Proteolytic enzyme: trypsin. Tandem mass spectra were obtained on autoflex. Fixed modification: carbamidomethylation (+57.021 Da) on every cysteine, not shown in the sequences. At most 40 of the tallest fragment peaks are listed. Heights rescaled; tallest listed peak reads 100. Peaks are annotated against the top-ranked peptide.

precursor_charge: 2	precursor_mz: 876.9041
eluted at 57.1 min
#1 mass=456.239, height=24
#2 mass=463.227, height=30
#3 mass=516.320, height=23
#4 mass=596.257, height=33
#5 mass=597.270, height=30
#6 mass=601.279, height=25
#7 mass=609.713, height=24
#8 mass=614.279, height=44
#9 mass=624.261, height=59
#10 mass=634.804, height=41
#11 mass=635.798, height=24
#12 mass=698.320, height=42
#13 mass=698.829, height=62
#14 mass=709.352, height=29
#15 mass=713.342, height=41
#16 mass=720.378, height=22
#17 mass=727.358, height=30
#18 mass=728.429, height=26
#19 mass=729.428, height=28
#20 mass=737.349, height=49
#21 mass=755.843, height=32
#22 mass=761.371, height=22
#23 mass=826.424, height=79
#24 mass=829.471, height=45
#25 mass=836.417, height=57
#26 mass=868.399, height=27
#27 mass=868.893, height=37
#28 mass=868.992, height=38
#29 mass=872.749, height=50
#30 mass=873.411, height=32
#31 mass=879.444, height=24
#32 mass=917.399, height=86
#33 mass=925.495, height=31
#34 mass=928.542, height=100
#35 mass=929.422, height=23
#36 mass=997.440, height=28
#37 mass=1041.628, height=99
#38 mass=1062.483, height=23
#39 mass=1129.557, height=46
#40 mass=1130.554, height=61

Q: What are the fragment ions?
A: y4 at 463.227; y7 +FFC at 917.399; y9 +LV at 1129.557; y11 2+ +EH at 698.320; y12 2+ +D at 755.843; b5 at 624.261; b6 +L at 737.349; b7 +V at 836.417; b9 +FF at 1130.554; a6 at 709.352; precursor-NH3 2+ at 868.399; precursor-NH3 2+ isotope at 868.893

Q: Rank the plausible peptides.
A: {"LEDEHLVFFCQMGK": "99%"}
Further peaks fit a co-eluting peptide: VDQIQEIVTGNPTVIK (2+), giving b6 at 713.342; y7 at 728.429; b7 at 826.424; y8 at 829.471; b8 at 925.495; y9 at 928.542; y10 at 1041.628